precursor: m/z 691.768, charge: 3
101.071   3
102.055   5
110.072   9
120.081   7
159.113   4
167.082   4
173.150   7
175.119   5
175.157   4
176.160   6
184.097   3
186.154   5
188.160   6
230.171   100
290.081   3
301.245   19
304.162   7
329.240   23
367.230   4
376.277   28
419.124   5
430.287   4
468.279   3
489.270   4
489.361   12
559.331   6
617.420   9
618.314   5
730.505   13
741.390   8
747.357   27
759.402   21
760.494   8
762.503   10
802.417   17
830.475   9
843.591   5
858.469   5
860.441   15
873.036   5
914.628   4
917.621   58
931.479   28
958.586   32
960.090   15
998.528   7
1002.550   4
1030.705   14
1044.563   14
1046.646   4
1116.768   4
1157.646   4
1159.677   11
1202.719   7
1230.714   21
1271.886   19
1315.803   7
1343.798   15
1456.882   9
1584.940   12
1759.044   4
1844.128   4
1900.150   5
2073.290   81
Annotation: 376.277 [y1 +K[+229.1629]]; 489.361 [y2 +L]; 617.420 [y3 +Q]; 730.505 [y4 +L]; 843.591 [y5 +I]; 914.628 [y6 +A]; 1271.886 [y7 +K[+229.1629]]; 873.036 [y11++]; 329.240 [b1 +[+229.1629]-V]; 430.287 [b2 +T]; 559.331 [b3 +E]; 802.417 [b5 +QD]; 1159.677 [b6 +K[+229.1629]]; 1230.714 [b7 +A]; 1343.798 [b8 +I]; 1456.882 [b9 +L]; 1584.940 [b10 +Q]; 301.245 [a1]; 1202.719 [a7]; 1315.803 [a8]; 2073.290 [prec]; 101.071 [immonium Q]; 102.055 [immonium E]; 230.171 [whole tag]
Putative IDs: {"[+229.1629]-VTEQDK[+229.1629]AILQLK[+229.1629]": 0.99}
Modified residues: a TMT 6/10/11-plex tag on the N-terminus, a TMT 6/10/11-plex tag on K6 and a TMT 6/10/11-plex tag on K12
Elemental formula: C85[13C]12H168N19[15N]3O26
Monoisotopic mass: 2072.2814 Da
Bond coverage: 10 of 11
Taxon: Homo sapiens
Measured neutral mass: 2072.282 Da
Residues whose order the peaks leave open: Q4-D5

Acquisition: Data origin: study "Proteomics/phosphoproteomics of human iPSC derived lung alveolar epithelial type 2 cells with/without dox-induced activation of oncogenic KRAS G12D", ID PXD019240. The material is from Homo sapiens. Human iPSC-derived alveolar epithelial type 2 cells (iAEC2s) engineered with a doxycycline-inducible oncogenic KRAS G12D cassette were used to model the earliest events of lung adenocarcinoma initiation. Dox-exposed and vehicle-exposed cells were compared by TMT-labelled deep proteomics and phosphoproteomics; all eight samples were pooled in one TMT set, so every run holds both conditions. Experimental condition: strain: iPSC line with NKX2-1 GFP and SFTPC tdTomato reporters; material: iPSC-derived alveolar epithelial type 2 cells; genotype: doxycycline-inducible KRAS G12D in AAVS1; extract: whole proteome; tmt mix: doxycycline vs vehicle. The protein sample was treated with trypsin for digestion. Source instrument: Q Exactive HF-X. Charge deconvolution was applied to those fragments whose charge was readable.